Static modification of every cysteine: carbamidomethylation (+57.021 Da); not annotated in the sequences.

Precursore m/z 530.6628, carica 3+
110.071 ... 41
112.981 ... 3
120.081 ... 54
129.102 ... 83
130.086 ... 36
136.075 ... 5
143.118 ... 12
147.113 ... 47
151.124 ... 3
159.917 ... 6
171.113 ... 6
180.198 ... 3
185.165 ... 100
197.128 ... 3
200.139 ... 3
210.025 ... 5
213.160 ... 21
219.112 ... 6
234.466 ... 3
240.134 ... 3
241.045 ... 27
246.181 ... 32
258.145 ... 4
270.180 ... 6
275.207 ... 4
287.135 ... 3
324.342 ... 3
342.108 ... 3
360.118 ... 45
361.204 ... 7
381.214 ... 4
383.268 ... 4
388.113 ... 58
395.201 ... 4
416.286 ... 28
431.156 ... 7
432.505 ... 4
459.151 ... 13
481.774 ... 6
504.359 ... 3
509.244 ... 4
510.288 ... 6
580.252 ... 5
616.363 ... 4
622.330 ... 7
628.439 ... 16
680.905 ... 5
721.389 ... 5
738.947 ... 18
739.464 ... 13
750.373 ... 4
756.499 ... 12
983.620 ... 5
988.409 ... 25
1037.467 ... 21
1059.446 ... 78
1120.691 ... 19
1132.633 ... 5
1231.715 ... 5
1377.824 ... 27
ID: IVKEHNLQVLGLVK
Confidence: 0.99
Alternatives: -
Modifications: none; Formula: C73H128N20O19; Matched intensity: 56%; Cleavages seen: 11 of 13; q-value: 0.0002; Precursor neutral mass: 1588.967 Da
Peak identities: H immonium at 110.071; y1-H2O at 129.102; y1-NH3 at 130.086; internal LG-CO at 143.118; y1 at 147.113; internal LG at 171.113; a2 at 185.165; b2 at 213.160; internal KE-H2O at 240.134; y2 at 246.181; internal KE at 258.145; internal VLG at 270.180; b6^2 at 361.204; internal VLGL at 383.268; internal KEH at 395.201; y4 at 416.286; b8^2 at 481.774; internal KEHN at 509.244; b11^2 at 616.363; y6 at 628.439; y12-NH3^2 at 680.905; y13^2 at 738.947; y7 at 756.499; y9 at 983.620; y10 at 1120.691; b11 at 1231.715; y12 at 1377.824

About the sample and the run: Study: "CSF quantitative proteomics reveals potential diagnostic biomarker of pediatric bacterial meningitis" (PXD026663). Sampled organism(s): Homo sapiens. Sample details: material: cerebrospinal fluid. Proteins were proteolysed with trypsin. Acquired on Q Exactive. Processing: isotope clusters collapsed and converted to charge 1; other peaks left as measured.